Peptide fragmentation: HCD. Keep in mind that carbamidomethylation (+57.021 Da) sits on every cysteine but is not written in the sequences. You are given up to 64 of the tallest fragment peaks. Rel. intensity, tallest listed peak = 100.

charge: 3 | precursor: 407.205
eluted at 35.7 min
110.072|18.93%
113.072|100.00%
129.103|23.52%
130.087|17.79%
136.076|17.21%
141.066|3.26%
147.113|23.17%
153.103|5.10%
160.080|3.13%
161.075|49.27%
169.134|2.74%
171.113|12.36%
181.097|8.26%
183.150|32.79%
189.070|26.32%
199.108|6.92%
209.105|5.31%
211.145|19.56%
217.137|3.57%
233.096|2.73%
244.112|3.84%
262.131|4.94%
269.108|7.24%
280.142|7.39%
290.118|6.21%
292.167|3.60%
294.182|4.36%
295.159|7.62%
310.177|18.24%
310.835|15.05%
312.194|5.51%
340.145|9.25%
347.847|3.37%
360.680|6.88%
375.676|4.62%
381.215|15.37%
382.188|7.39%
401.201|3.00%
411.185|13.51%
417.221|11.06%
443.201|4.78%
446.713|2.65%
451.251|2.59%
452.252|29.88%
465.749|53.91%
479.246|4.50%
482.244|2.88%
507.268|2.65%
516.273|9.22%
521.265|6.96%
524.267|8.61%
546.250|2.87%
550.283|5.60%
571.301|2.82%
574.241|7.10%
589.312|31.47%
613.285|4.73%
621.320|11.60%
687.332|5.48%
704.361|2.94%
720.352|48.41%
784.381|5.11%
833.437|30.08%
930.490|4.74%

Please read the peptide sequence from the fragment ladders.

The neutral mass calculated from the precursor m/z 407.205 and charge 3+ is 1218.593 Da.

y ladder from the C-terminus, baseline water + proton = 19.018:
y1 147.113: +128.095 = K
y2 310.177: +163.064 = Y
y3 381.215: +71.038 = A
y4 452.252: +71.037 = A
y5 589.312: +137.060 = H
y6 720.352: +131.040 = M
y7 833.437: +113.085 = L/I
y8 930.490: +97.053 = P
Taking the last y ion from MH+ leaves 289.11 = a gap (residues unknown)

b series read N-terminus first; origin at a proton (1.007):
b2 189.070: +188.063 = perhaps G + M, or S + T (order unknown)
b3 290.118: +101.048 = T

Together the steps give (188.063 Da)TPLMHAAYK, with each open stretch written as its mass. Each L may be isoleucine.

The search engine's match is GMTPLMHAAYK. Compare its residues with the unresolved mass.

188.063: GM, 188.062 by calculation
Total: 1218.589 Da calculated, 1218.593 Da from the precursor.

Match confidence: very strong
Labelled peaks:
mz,ion
465.749,y8²⁺
161.075,a2
720.352,y6
183.150,int. PL-CO
589.312,y5
833.437,y7
452.252,y4
189.070,b2
129.103,y1-H2O
147.113,y1
211.145,int. PL
110.072,imm(H)
310.177,y2
130.087,y1-NH3
136.076,imm(Y)
381.215,y3
310.835,y8³⁺
411.185,int. MHAA
171.113,int. TP-CO
621.320,int. PLMHAA
417.221,y7²⁺
340.145,int. MHA
516.273,y9²⁺
181.097,int. TP-H2O
295.159,y5²⁺
280.142,int. HAA
269.108,int. MH
199.108,int. TP
360.680,y6²⁺
290.118,b3
550.283,int. PLMHA
312.194,int. TPL
209.105,int. HA
930.490,y8
613.285,b6-H2O
375.676,b7-H2O²⁺
479.246,int. PLMH
294.182,int. TPL-H2O
292.167,y2-H2O
401.201,p-H2O³⁺
482.244,b5-H2O
233.096,int. MT
507.268,y9-H2O²⁺
446.713,b9-H2O²⁺